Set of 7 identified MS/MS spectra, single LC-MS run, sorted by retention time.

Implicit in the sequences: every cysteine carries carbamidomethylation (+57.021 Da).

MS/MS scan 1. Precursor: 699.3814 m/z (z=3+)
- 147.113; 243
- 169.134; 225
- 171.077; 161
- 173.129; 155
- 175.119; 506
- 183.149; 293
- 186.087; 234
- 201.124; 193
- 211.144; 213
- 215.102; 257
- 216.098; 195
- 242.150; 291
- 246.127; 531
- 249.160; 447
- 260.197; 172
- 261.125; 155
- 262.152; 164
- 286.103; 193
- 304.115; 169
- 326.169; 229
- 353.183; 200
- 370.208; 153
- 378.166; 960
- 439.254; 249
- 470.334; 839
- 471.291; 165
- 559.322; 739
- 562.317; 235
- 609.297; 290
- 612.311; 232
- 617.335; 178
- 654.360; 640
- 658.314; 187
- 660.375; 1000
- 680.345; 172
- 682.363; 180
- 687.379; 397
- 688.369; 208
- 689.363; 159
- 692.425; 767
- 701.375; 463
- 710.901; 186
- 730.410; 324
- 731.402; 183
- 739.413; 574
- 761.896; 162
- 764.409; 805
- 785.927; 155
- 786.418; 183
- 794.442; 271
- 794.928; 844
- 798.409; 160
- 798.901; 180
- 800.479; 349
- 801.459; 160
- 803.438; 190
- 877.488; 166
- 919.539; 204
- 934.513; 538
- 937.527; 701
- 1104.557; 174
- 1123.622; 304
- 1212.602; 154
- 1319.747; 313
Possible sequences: {"VDYIQGTPVSVHLQPSLSR": "90%"}
Observed mass: 2095.122 Da
Assignments:
- 147.113; 243 (unassigned)
- 169.134; 225 (unassigned)
- 171.077; 161 (unassigned)
- 173.129; 155 (unassigned)
- 175.119; 506 (y1)
- 183.149; 293 (unassigned)
- 186.087; 234 (unassigned)
- 201.124; 193 (unassigned)
- 211.144; 213 (unassigned)
- 215.102; 257 (b2)
- 216.098; 195 (unassigned)
- 242.150; 291 (unassigned)
- 246.127; 531 (unassigned)
- 249.160; 447 (unassigned)
- 260.197; 172 (unassigned)
- 261.125; 155 (unassigned)
- 262.152; 164 (y2)
- 286.103; 193 (unassigned)
- 304.115; 169 (unassigned)
- 326.169; 229 (unassigned)
- 353.183; 200 (unassigned)
- 370.208; 153 (unassigned)
- 378.166; 960 (b3)
- 439.254; 249 (unassigned)
- 470.334; 839 (unassigned)
- 471.291; 165 (unassigned)
- 559.322; 739 (y5)
- 562.317; 235 (y10²⁺)
- 609.297; 290 (unassigned)
- 612.311; 232 (unassigned)
- 617.335; 178 (unassigned)
- 654.360; 640 (unassigned)
- 658.314; 187 (b6-H2O)
- 660.375; 1000 (y12²⁺)
- 680.345; 172 (unassigned)
- 682.363; 180 (unassigned)
- 687.379; 397 (y6)
- 688.369; 208 (unassigned)
- 689.363; 159 (unassigned)
- 692.425; 767 (unassigned)
- 701.375; 463 (unassigned)
- 710.901; 186 (y13²⁺)
- 730.410; 324 (y14-H2O²⁺)
- 731.402; 183 (unassigned)
- 739.413; 574 (y14²⁺)
- 761.896; 162 (unassigned)
- 764.409; 805 (unassigned)
- 785.927; 155 (unassigned)
- 786.418; 183 (unassigned)
- 794.442; 271 (y15-H2O²⁺)
- 794.928; 844 (y15-NH3²⁺)
- 798.409; 160 (unassigned)
- 798.901; 180 (unassigned)
- 800.479; 349 (unassigned)
- 801.459; 160 (unassigned)
- 803.438; 190 (y15²⁺)
- 877.488; 166 (unassigned)
- 919.539; 204 (unassigned)
- 934.513; 538 (unassigned)
- 937.527; 701 (y8)
- 1104.557; 174 (unassigned)
- 1123.622; 304 (y10)
- 1212.602; 154 (unassigned)
- 1319.747; 313 (y12)

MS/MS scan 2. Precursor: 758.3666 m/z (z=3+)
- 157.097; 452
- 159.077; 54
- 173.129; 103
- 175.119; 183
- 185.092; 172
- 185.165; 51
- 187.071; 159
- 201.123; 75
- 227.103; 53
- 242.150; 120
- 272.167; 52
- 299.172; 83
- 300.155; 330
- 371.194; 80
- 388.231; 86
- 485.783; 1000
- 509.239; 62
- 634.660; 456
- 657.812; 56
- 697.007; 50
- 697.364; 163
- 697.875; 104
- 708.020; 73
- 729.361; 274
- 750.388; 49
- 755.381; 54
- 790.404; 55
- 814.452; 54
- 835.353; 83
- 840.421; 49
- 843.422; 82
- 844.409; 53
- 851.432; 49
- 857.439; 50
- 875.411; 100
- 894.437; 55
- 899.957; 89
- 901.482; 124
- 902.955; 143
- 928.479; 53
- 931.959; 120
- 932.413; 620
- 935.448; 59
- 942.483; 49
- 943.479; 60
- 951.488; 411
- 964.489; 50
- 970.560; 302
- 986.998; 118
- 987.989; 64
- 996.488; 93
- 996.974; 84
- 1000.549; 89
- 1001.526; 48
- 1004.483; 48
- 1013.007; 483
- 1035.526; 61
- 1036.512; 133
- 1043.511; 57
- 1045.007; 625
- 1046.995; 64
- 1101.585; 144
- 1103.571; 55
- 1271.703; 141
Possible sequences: {"SPPELGERPDELGFVM[Oxidation]DNVR": "90%"}
Protein: Plexin-A1 (PLXNA1, Q9UIW2) | Observed mass: 2272.078 Da
Assignments:
- 157.097; 452 (a2)
- 159.077; 54 (unassigned)
- 173.129; 103 (unassigned)
- 175.119; 183 (y1)
- 185.092; 172 (b2)
- 185.165; 51 (unassigned)
- 187.071; 159 (unassigned)
- 201.123; 75 (unassigned)
- 227.103; 53 (unassigned)
- 242.150; 120 (unassigned)
- 272.167; 52 (unassigned)
- 299.172; 83 (unassigned)
- 300.155; 330 (int ELG)
- 371.194; 80 (unassigned)
- 388.231; 86 (y3)
- 485.783; 1000 (unassigned)
- 509.239; 62 (unassigned)
- 634.660; 456 (unassigned)
- 657.812; 56 (unassigned)
- 697.007; 50 (y18³⁺)
- 697.364; 163 (unassigned)
- 697.875; 104 (unassigned)
- 708.020; 73 (unassigned)
- 729.361; 274 (y19³⁺)
- 750.388; 49 (unassigned)
- 755.381; 54 (unassigned)
- 790.404; 55 (unassigned)
- 814.452; 54 (unassigned)
- 835.353; 83 (unassigned)
- 840.421; 49 (unassigned)
- 843.422; 82 (y15-CH4SO²⁺)
- 844.409; 53 (unassigned)
- 851.432; 49 (unassigned)
- 857.439; 50 (unassigned)
- 875.411; 100 (y15²⁺)
- 894.437; 55 (unassigned)
- 899.957; 89 (y16-CH4SO²⁺)
- 901.482; 124 (unassigned)
- 902.955; 143 (unassigned)
- 928.479; 53 (unassigned)
- 931.959; 120 (y16²⁺)
- 932.413; 620 (unassigned)
- 935.448; 59 (y8-H2O)
- 942.483; 49 (unassigned)
- 943.479; 60 (unassigned)
- 951.488; 411 (unassigned)
- 964.489; 50 (unassigned)
- 970.560; 302 (unassigned)
- 986.998; 118 (unassigned)
- 987.989; 64 (unassigned)
- 996.488; 93 (y17²⁺)
- 996.974; 84 (unassigned)
- 1000.549; 89 (unassigned)
- 1001.526; 48 (unassigned)
- 1004.483; 48 (unassigned)
- 1013.007; 483 (y18-CH4SO²⁺)
- 1035.526; 61 (unassigned)
- 1036.512; 133 (unassigned)
- 1043.511; 57 (unassigned)
- 1045.007; 625 (y18²⁺)
- 1046.995; 64 (unassigned)
- 1101.585; 144 (unassigned)
- 1103.571; 55 (unassigned)
- 1271.703; 141 (unassigned)

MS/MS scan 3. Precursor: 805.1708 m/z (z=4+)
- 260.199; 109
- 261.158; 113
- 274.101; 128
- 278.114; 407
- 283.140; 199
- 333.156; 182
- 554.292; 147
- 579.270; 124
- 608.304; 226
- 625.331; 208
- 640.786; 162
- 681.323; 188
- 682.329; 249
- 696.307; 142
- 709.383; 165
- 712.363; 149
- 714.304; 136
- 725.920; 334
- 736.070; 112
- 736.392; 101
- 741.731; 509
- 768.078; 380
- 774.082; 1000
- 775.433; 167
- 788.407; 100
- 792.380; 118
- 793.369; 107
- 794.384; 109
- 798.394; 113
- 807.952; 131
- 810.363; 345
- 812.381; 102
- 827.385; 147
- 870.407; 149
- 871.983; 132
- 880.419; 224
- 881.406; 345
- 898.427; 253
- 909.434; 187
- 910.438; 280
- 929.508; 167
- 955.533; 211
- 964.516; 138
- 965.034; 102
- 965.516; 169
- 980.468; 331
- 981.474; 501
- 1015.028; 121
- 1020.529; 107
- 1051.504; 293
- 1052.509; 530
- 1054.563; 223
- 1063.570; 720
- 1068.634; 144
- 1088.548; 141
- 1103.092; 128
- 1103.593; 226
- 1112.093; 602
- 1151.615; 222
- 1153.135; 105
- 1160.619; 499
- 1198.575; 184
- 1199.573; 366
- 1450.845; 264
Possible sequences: {"DASPANTGLAPPPTADQYPSVVLSTDRVHIK": "90%"}
Protein: Probable E3 ubiquitin-protein ligase HECTD4 (HECTD4, Q9Y4D8) | Observed mass: 3216.654 Da
Assignments:
- 260.199; 109 (y2)
- 261.158; 113 (unassigned)
- 274.101; 128 (b3)
- 278.114; 407 (unassigned)
- 283.140; 199 (int PAN)
- 333.156; 182 (unassigned)
- 554.292; 147 (int PANTGL)
- 579.270; 124 (unassigned)
- 608.304; 226 (unassigned)
- 625.331; 208 (unassigned)
- 640.786; 162 (unassigned)
- 681.323; 188 (unassigned)
- 682.329; 249 (unassigned)
- 696.307; 142 (b8-H2O)
- 709.383; 165 (y19³⁺)
- 712.363; 149 (unassigned)
- 714.304; 136 (b8)
- 725.920; 334 (y13²⁺)
- 736.070; 112 (unassigned)
- 736.392; 101 (unassigned)
- 741.731; 509 (y20³⁺)
- 768.078; 380 (unassigned)
- 774.082; 1000 (y21³⁺)
- 775.433; 167 (unassigned)
- 788.407; 100 (unassigned)
- 792.380; 118 (unassigned)
- 793.369; 107 (unassigned)
- 794.384; 109 (unassigned)
- 798.394; 113 (unassigned)
- 807.952; 131 (unassigned)
- 810.363; 345 (b9-NH3)
- 812.381; 102 (unassigned)
- 827.385; 147 (b9)
- 870.407; 149 (unassigned)
- 871.983; 132 (unassigned)
- 880.419; 224 (b10-H2O)
- 881.406; 345 (b10-NH3)
- 898.427; 253 (b10)
- 909.434; 187 (unassigned)
- 910.438; 280 (unassigned)
- 929.508; 167 (unassigned)
- 955.533; 211 (y8)
- 964.516; 138 (y17²⁺)
- 965.034; 102 (unassigned)
- 965.516; 169 (unassigned)
- 980.468; 331 (unassigned)
- 981.474; 501 (unassigned)
- 1015.028; 121 (y18²⁺)
- 1020.529; 107 (unassigned)
- 1051.504; 293 (unassigned)
- 1052.509; 530 (unassigned)
- 1054.563; 223 (y19-H2O²⁺)
- 1063.570; 720 (y19²⁺)
- 1068.634; 144 (y9)
- 1088.548; 141 (unassigned)
- 1103.092; 128 (y20-H2O²⁺)
- 1103.593; 226 (y20-NH3²⁺)
- 1112.093; 602 (y20²⁺)
- 1151.615; 222 (y21-H2O²⁺)
- 1153.135; 105 (unassigned)
- 1160.619; 499 (y21²⁺)
- 1198.575; 184 (unassigned)
- 1199.573; 366 (unassigned)
- 1450.845; 264 (y13)
Likely interfering peptide: YGGMFAAVEGAYENK (2+, m/z 803.87): y2 = 261.158 | b3 = 278.114 | y6 = 681.323 | y8 = 909.434 | y9 = 980.468 | y10 = 1051.504 | y11 = 1198.575

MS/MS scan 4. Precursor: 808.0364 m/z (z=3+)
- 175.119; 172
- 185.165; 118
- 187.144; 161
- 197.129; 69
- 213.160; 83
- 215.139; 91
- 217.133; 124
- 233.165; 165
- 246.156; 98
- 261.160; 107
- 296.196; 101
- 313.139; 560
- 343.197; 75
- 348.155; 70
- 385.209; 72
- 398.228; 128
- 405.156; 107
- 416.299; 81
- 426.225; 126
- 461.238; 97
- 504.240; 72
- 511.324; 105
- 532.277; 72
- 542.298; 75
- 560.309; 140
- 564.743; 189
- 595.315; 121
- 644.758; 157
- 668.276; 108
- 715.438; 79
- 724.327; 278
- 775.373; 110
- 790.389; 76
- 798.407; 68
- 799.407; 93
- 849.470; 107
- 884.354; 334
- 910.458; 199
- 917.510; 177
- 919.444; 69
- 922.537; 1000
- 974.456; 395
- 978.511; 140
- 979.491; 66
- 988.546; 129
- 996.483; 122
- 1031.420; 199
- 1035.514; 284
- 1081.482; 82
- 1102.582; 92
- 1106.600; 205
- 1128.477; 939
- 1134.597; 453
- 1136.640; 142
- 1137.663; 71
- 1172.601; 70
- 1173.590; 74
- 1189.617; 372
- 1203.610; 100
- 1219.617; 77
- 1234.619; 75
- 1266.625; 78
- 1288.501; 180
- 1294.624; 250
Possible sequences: {"FLADRFVEGVCPFCGYEEAR": "99%"}
Observed mass: 2421.087 Da
Assignments:
- 175.119; 172 (y1)
- 185.165; 118 (unassigned)
- 187.144; 161 (unassigned)
- 197.129; 69 (unassigned)
- 213.160; 83 (unassigned)
- 215.139; 91 (unassigned)
- 217.133; 124 (unassigned)
- 233.165; 165 (a2)
- 246.156; 98 (y2)
- 261.160; 107 (b2)
- 296.196; 101 (unassigned)
- 313.139; 560 (unassigned)
- 343.197; 75 (unassigned)
- 348.155; 70 (unassigned)
- 385.209; 72 (int VEGV)
- 398.228; 128 (unassigned)
- 405.156; 107 (int CPF)
- 416.299; 81 (unassigned)
- 426.225; 126 (unassigned)
- 461.238; 97 (unassigned)
- 504.240; 72 (y4)
- 511.324; 105 (unassigned)
- 532.277; 72 (unassigned)
- 542.298; 75 (unassigned)
- 560.309; 140 (unassigned)
- 564.743; 189 (y9²⁺)
- 595.315; 121 (unassigned)
- 644.758; 157 (y10²⁺)
- 668.276; 108 (unassigned)
- 715.438; 79 (unassigned)
- 724.327; 278 (y6)
- 775.373; 110 (unassigned)
- 790.389; 76 (unassigned)
- 798.407; 68 (unassigned)
- 799.407; 93 (unassigned)
- 849.470; 107 (b7)
- 884.354; 334 (y7)
- 910.458; 199 (unassigned)
- 917.510; 177 (unassigned)
- 919.444; 69 (unassigned)
- 922.537; 1000 (unassigned)
- 974.456; 395 (unassigned)
- 978.511; 140 (b8)
- 979.491; 66 (unassigned)
- 988.546; 129 (unassigned)
- 996.483; 122 (unassigned)
- 1031.420; 199 (y8)
- 1035.514; 284 (b9)
- 1081.482; 82 (y18²⁺)
- 1102.582; 92 (unassigned)
- 1106.600; 205 (a10)
- 1128.477; 939 (y9)
- 1134.597; 453 (b10)
- 1136.640; 142 (unassigned)
- 1137.663; 71 (unassigned)
- 1172.601; 70 (unassigned)
- 1173.590; 74 (unassigned)
- 1189.617; 372 (unassigned)
- 1203.610; 100 (unassigned)
- 1219.617; 77 (unassigned)
- 1234.619; 75 (unassigned)
- 1266.625; 78 (a11)
- 1288.501; 180 (y10)
- 1294.624; 250 (b11)

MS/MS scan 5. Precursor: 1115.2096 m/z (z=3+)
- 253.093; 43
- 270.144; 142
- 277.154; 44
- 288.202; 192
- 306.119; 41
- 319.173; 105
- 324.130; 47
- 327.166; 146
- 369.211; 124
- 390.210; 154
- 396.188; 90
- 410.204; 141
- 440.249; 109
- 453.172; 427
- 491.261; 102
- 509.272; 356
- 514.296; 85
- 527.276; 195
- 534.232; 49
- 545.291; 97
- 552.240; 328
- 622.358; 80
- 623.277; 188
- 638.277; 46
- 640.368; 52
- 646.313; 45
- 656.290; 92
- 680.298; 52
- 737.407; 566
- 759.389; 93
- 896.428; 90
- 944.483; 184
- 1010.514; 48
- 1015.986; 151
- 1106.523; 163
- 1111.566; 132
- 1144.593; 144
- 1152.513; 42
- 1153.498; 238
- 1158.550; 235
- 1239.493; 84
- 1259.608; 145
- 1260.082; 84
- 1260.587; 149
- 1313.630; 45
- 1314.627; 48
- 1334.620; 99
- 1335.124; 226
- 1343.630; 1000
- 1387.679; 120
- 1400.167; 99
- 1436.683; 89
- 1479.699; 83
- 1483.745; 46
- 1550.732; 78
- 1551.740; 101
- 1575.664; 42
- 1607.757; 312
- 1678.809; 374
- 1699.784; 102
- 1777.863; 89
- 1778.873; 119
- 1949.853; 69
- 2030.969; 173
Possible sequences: {"SISVSALPASDSPTPSFSEGLSDTCIPLHASGR": "90%"}
Protein: Kinase suppressor of Ras 1 (KSR1, Q8IVT5) | Observed mass: 3342.607 Da
Assignments:
- 253.093; 43 (unassigned)
- 270.144; 142 (b3-H2O)
- 277.154; 44 (unassigned)
- 288.202; 192 (unassigned)
- 306.119; 41 (unassigned)
- 319.173; 105 (y3)
- 324.130; 47 (unassigned)
- 327.166; 146 (unassigned)
- 369.211; 124 (y7²⁺)
- 390.210; 154 (y4)
- 396.188; 90 (unassigned)
- 410.204; 141 (unassigned)
- 440.249; 109 (unassigned)
- 453.172; 427 (unassigned)
- 491.261; 102 (unassigned)
- 509.272; 356 (unassigned)
- 514.296; 85 (unassigned)
- 527.276; 195 (y5)
- 534.232; 49 (unassigned)
- 545.291; 97 (b6)
- 552.240; 328 (unassigned)
- 622.358; 80 (unassigned)
- 623.277; 188 (unassigned)
- 638.277; 46 (unassigned)
- 640.368; 52 (b7-H2O)
- 646.313; 45 (unassigned)
- 656.290; 92 (unassigned)
- 680.298; 52 (unassigned)
- 737.407; 566 (y7)
- 759.389; 93 (unassigned)
- 896.428; 90 (unassigned)
- 944.483; 184 (unassigned)
- 1010.514; 48 (y9)
- 1015.986; 151 (y19²⁺)
- 1106.523; 163 (y21-NH3²⁺)
- 1111.566; 132 (y10)
- 1144.593; 144 (unassigned)
- 1152.513; 42 (unassigned)
- 1153.498; 238 (unassigned)
- 1158.550; 235 (y22²⁺)
- 1239.493; 84 (unassigned)
- 1259.608; 145 (unassigned)
- 1260.082; 84 (unassigned)
- 1260.587; 149 (unassigned)
- 1313.630; 45 (y12)
- 1314.627; 48 (y12+i)
- 1334.620; 99 (y26-H2O²⁺)
- 1335.124; 226 (y26-NH3²⁺)
- 1343.630; 1000 (y26²⁺)
- 1387.679; 120 (unassigned)
- 1400.167; 99 (y27²⁺)
- 1436.683; 89 (unassigned)
- 1479.699; 83 (unassigned)
- 1483.745; 46 (y14)
- 1550.732; 78 (unassigned)
- 1551.740; 101 (unassigned)
- 1575.664; 42 (unassigned)
- 1607.757; 312 (unassigned)
- 1678.809; 374 (unassigned)
- 1699.784; 102 (y16)
- 1777.863; 89 (unassigned)
- 1778.873; 119 (unassigned)
- 1949.853; 69 (unassigned)
- 2030.969; 173 (b21)

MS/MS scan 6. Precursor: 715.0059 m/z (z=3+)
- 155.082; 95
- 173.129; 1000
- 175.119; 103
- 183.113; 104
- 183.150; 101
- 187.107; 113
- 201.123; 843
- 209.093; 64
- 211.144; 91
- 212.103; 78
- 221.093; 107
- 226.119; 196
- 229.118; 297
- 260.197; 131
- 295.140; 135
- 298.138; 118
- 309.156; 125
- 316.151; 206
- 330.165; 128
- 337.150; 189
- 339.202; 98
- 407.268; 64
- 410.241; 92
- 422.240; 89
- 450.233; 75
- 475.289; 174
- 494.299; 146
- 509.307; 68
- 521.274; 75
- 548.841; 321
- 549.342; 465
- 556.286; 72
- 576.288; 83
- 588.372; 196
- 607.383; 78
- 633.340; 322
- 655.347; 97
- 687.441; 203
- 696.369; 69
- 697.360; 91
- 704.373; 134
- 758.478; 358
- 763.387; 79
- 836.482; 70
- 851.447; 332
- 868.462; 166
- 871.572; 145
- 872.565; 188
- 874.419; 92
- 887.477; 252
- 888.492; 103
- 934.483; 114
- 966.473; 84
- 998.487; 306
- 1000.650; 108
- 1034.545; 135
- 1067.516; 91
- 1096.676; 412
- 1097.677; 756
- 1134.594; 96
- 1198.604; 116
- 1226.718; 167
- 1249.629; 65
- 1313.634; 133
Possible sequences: {"AAACTTLGQMATDFAPNFQK": "90%"}
Protein: Ran-binding protein 6 (RANBP6, O60518) | Observed mass: 2141.996 Da
Assignments:
- 155.082; 95 (unassigned)
- 173.129; 1000 (unassigned)
- 175.119; 103 (unassigned)
- 183.113; 104 (unassigned)
- 183.150; 101 (unassigned)
- 187.107; 113 (unassigned)
- 201.123; 843 (unassigned)
- 209.093; 64 (unassigned)
- 211.144; 91 (unassigned)
- 212.103; 78 (unassigned)
- 221.093; 107 (unassigned)
- 226.119; 196 (unassigned)
- 229.118; 297 (unassigned)
- 260.197; 131 (unassigned)
- 295.140; 135 (unassigned)
- 298.138; 118 (unassigned)
- 309.156; 125 (unassigned)
- 316.151; 206 (unassigned)
- 330.165; 128 (unassigned)
- 337.150; 189 (unassigned)
- 339.202; 98 (unassigned)
- 407.268; 64 (unassigned)
- 410.241; 92 (unassigned)
- 422.240; 89 (y3)
- 450.233; 75 (unassigned)
- 475.289; 174 (unassigned)
- 494.299; 146 (unassigned)
- 509.307; 68 (unassigned)
- 521.274; 75 (unassigned)
- 548.841; 321 (unassigned)
- 549.342; 465 (unassigned)
- 556.286; 72 (unassigned)
- 576.288; 83 (unassigned)
- 588.372; 196 (unassigned)
- 607.383; 78 (unassigned)
- 633.340; 322 (y5)
- 655.347; 97 (unassigned)
- 687.441; 203 (unassigned)
- 696.369; 69 (unassigned)
- 697.360; 91 (unassigned)
- 704.373; 134 (y6)
- 758.478; 358 (unassigned)
- 763.387; 79 (unassigned)
- 836.482; 70 (unassigned)
- 851.447; 332 (y7)
- 868.462; 166 (unassigned)
- 871.572; 145 (unassigned)
- 872.565; 188 (unassigned)
- 874.419; 92 (b9)
- 887.477; 252 (unassigned)
- 888.492; 103 (unassigned)
- 934.483; 114 (unassigned)
- 966.473; 84 (y8)
- 998.487; 306 (unassigned)
- 1000.650; 108 (unassigned)
- 1034.545; 135 (unassigned)
- 1067.516; 91 (y9)
- 1096.676; 412 (unassigned)
- 1097.677; 756 (unassigned)
- 1134.594; 96 (unassigned)
- 1198.604; 116 (unassigned)
- 1226.718; 167 (unassigned)
- 1249.629; 65 (unassigned)
- 1313.634; 133 (unassigned)
Likely interfering peptide: TVEPGALAVLSQLK (2+, m/z 713.42): b2 = 201.123 | y2 = 260.197 | b3 = 330.165 | y4 = 475.289 | y5 = 588.372 | y6 = 687.441 | y7 = 758.478 | y11 = 1096.676

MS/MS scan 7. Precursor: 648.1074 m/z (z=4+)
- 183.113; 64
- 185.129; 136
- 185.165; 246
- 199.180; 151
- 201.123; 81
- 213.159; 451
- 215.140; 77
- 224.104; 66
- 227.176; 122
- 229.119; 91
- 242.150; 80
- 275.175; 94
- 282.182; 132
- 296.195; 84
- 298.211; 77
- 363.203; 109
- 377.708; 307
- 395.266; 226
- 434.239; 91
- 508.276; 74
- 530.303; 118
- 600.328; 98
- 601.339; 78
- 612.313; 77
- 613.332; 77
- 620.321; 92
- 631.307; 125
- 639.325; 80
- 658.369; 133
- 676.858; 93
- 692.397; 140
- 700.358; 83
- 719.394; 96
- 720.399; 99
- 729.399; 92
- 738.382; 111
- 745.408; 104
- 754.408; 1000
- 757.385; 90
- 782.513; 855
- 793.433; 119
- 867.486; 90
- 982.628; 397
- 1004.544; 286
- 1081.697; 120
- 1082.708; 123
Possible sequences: {"LLAPPEAPGSAPPPAAWVIPGPTTGPK": "90%"}
Protein: Calmodulin-regulated spectrin-associated protein 3 (CAMSAP3, Q9P1Y5) | Observed mass: 2588.400 Da
Assignments:
- 183.113; 64 (unassigned)
- 185.129; 136 (unassigned)
- 185.165; 246 (unassigned)
- 199.180; 151 (a2)
- 201.123; 81 (unassigned)
- 213.159; 451 (unassigned)
- 215.140; 77 (unassigned)
- 224.104; 66 (unassigned)
- 227.176; 122 (b2)
- 229.119; 91 (unassigned)
- 242.150; 80 (unassigned)
- 275.175; 94 (unassigned)
- 282.182; 132 (int LAP)
- 296.195; 84 (unassigned)
- 298.211; 77 (b3)
- 363.203; 109 (int APPP)
- 377.708; 307 (y8²⁺)
- 395.266; 226 (b4)
- 434.239; 91 (int PPPAA)
- 508.276; 74 (unassigned)
- 530.303; 118 (unassigned)
- 600.328; 98 (y6)
- 601.339; 78 (unassigned)
- 612.313; 77 (unassigned)
- 613.332; 77 (unassigned)
- 620.321; 92 (int PPPAAW)
- 631.307; 125 (unassigned)
- 639.325; 80 (unassigned)
- 658.369; 133 (unassigned)
- 676.858; 93 (unassigned)
- 692.397; 140 (b7)
- 700.358; 83 (unassigned)
- 719.394; 96 (unassigned)
- 720.399; 99 (unassigned)
- 729.399; 92 (unassigned)
- 738.382; 111 (unassigned)
- 745.408; 104 (unassigned)
- 754.408; 1000 (y8)
- 757.385; 90 (unassigned)
- 782.513; 855 (unassigned)
- 793.433; 119 (y16²⁺)
- 867.486; 90 (y9)
- 982.628; 397 (unassigned)
- 1004.544; 286 (b11)
- 1081.697; 120 (unassigned)
- 1082.708; 123 (unassigned)

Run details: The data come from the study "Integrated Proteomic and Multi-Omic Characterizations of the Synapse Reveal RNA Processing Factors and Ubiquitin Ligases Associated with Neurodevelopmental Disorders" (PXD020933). The study's record names Homo sapiens and Mus musculus. Recorded for this sample: strain: hiPSC-derived induced neurons; material: induced neurons; time: 3 weeks; extract: postsynaptic density fraction. Peptides were generated by digestion with trypsin. Instrument: Q Exactive; fragmentation: HCD.